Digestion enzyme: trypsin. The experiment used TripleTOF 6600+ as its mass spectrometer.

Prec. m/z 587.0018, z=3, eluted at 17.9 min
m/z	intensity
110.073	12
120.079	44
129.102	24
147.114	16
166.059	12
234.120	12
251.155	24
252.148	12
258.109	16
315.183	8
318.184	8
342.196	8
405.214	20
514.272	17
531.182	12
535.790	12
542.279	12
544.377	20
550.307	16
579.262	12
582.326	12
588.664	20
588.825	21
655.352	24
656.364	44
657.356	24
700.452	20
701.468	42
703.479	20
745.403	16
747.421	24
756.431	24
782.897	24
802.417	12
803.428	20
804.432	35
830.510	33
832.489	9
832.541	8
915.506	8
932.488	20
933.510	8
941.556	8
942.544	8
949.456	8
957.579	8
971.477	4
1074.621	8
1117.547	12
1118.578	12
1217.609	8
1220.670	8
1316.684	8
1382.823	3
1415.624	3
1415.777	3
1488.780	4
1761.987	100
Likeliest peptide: IHQYLFQEGVVVAKK
Match confidence: 0.90
Next best: n/a
Chemical formula: C83H131N21O21
Precursor mass error: +0.4 ppm
Intensity explained: 20%
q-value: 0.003
Precursor neutral mass: 1757.984 Da
Residues the ladder does not order: I1-H2, Q3-Y4, Q7-V10, V11-K14
Peak annotations: {"Imm-H": 110.073, "Imm-F": 120.079, "y1-H2O": 129.102, "y1": 147.114, "b2": 251.155, "b4": 542.279, "y5": 544.377, "b5": 655.352, "b6": 802.417, "y9": 957.579}